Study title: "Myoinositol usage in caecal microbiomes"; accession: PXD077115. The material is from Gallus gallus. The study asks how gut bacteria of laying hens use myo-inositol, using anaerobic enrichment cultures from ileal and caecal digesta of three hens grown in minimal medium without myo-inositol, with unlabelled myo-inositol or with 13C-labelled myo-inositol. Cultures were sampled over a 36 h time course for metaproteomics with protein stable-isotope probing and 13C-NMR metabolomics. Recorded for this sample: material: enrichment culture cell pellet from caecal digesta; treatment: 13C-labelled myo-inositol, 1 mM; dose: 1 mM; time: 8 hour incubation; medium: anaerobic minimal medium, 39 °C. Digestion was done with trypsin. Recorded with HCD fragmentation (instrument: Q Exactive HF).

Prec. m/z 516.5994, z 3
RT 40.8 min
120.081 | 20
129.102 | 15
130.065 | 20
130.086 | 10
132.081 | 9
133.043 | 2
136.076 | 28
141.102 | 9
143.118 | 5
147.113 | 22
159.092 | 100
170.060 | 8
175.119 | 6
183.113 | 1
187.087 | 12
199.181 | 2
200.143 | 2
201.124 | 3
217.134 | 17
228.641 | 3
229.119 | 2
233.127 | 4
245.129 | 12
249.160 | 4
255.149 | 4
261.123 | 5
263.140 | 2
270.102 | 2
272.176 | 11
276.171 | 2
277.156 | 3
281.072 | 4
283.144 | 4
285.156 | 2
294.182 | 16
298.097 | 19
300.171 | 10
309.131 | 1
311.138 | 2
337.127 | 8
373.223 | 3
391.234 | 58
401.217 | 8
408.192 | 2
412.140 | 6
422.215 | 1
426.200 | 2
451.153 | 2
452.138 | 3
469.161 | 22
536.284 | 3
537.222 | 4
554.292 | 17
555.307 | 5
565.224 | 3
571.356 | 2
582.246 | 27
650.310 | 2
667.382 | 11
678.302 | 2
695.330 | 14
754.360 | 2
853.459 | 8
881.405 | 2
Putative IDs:
#1 C[Carbamidomethyl]HNGILWLYPFK | very strong
Precursor error: +0.6 ppm
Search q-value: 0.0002
Precursor neutral mass: 1546.776 Da
Annotated peaks: {"147.113": "y(1)", "294.182": "y(2)", "391.234": "y(3)", "554.292": "y(4)", "667.382": "y(5)", "853.459": "y(6)", "298.097": "b(2)", "412.140": "b(3)", "469.161": "b(4)", "582.246": "b(5)", "695.330": "b(6)", "881.405": "b(7)", "129.102": "y(1)-H2O", "130.086": "y(1)-NH3", "276.171": "y(2)-H2O", "277.156": "y(2)-NH3", "373.223": "y(3)-H2O", "536.284": "y(4)-H2O", "451.153": "b(4)-H2O", "452.138": "b(4)-NH3", "565.224": "b(5)-NH3", "678.302": "b(6)-NH3", "133.043": "a(1)", "270.102": "a(2)", "217.134": "int. PF-CO", "233.127": "int. YP-CO", "245.129": "int. PF", "261.123": "int. YP", "272.176": "int. LW-CO", "285.156": "int. NGI", "300.171": "int. LW", "309.131": "int. HNG", "408.192": "int. YPF", "422.215": "int. HNGI", "120.081": "imm F", "136.076": "imm Y", "159.092": "imm W"}